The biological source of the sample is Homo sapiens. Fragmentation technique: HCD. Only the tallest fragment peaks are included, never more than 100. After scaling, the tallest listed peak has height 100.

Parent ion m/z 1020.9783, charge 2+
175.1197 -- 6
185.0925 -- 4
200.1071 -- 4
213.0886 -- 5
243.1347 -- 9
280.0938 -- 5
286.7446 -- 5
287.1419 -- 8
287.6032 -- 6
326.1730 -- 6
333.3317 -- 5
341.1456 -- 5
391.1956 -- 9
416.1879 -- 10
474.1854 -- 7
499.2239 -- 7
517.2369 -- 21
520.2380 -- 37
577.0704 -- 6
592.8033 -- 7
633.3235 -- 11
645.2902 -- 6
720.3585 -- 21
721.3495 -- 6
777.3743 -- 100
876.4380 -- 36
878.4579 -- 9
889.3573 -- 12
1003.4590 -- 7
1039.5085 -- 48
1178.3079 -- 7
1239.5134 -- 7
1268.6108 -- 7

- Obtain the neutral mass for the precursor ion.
  Multiplying (m/z − 1.00728) by 2 gives a neutral mass of 2039.942 Da.

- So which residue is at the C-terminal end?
  Arginine, written R.

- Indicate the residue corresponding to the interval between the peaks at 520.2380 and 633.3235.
  Measured gap 113.0855 versus residue mass 113.0841: a match to leucine or isoleucine (L/I).

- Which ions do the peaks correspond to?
  y7: 777.3743
y9: 1039.5085
y4: 520.2380
y8: 876.4380
y6: 720.3585
b4: 517.2369
b7: 889.3573
y5: 633.3235
b3: 416.1879
int IE: 243.1347
y3: 391.1956
b2: 287.1419
b4-18: 499.2239
int TQED: 474.1854
b5: 645.2902
y1: 175.1197

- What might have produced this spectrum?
  (+42.01)-MIETQEDIYVGSIETDR - 0.99

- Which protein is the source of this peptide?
  NF-kappa-B inhibitor-interacting Ras-like protein 2 (NKIRAS2, Q9NYR9), residues 35 to 51.

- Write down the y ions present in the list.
  y1, y3, y4, y5, y6, y7, y8 and y9.